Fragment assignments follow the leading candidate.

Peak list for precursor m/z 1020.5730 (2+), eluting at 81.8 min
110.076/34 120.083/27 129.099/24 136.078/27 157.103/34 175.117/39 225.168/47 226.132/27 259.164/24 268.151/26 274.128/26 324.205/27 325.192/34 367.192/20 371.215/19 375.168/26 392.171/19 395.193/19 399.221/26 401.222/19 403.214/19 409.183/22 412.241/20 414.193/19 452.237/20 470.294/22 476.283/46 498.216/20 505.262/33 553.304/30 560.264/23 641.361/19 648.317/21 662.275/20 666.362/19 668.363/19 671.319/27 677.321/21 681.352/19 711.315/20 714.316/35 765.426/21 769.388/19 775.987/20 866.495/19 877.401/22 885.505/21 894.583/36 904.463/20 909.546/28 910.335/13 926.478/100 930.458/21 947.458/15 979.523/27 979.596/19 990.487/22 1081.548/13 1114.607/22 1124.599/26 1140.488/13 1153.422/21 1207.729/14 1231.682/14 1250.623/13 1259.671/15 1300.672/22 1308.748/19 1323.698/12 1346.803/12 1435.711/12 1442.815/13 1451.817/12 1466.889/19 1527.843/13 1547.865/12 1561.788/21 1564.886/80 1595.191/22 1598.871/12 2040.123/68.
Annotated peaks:
mz,ion
926.478,b8
1564.886,b14
476.283,y4
175.117,y1
1124.599,b10
666.362,b6-NH3
1547.865,b14-NH3
Hits:
- RLVEQGQDVVVLLDSITR (0.60)
- anything else (0.40)
Precursor neutral mass: 2039.131 Da

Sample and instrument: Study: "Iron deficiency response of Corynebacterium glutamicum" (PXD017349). This sample is of Corynebacterium glutamicum ATCC 13032 origin. Proteolysis: trypsin. The mass spectrometer was TripleTOF 6600.